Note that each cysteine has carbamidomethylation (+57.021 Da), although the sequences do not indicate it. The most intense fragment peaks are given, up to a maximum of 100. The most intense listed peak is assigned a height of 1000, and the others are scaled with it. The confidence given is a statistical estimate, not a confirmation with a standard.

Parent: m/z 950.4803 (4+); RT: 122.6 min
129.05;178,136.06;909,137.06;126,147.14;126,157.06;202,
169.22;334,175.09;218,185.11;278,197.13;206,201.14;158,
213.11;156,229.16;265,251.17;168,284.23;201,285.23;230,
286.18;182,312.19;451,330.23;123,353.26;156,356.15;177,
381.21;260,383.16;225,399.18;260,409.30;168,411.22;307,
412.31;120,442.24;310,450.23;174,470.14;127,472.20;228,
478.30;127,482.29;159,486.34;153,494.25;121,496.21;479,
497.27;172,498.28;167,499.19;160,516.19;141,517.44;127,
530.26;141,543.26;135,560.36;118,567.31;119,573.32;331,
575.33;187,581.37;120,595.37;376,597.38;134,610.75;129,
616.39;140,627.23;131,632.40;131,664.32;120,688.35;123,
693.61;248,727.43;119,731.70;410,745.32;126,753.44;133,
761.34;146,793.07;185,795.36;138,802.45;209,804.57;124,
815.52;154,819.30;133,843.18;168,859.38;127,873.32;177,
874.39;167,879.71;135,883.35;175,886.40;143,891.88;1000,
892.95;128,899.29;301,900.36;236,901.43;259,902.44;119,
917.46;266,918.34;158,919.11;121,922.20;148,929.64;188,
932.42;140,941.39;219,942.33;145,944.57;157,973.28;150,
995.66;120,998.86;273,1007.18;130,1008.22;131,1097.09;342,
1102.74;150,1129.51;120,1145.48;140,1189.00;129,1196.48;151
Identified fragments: y1+ (147.14), y4+ (496.21), y5+ (595.37), b6+ (627.23), b8+ (873.32), b11++ (616.39), b17++ (879.71), a2+ or b4++ (229.16), imm. Y (136.06), y4+ 13C (497.27)
Leading candidate: QQEALGM(ox)VETKGLTAAIEAADAMVKSANVM(ox)LVGYEK
Probability: 0.30
Alternatives: QQEALGMVETKGLTAAIEAADAM(ox)VKSANVM(ox)LVGYEK, 0.15
Observed mass: 3797.892 Da

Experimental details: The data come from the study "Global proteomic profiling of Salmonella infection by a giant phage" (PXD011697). Sample details: organism: Salmonella enterica serovar Typhimurium; material: cells; medium: M9CA medium with glucose. The digestion used trypsin. Analysis was carried out on Orbitrap Fusion Lumos. Fragment tolerance: 0.5 m/z.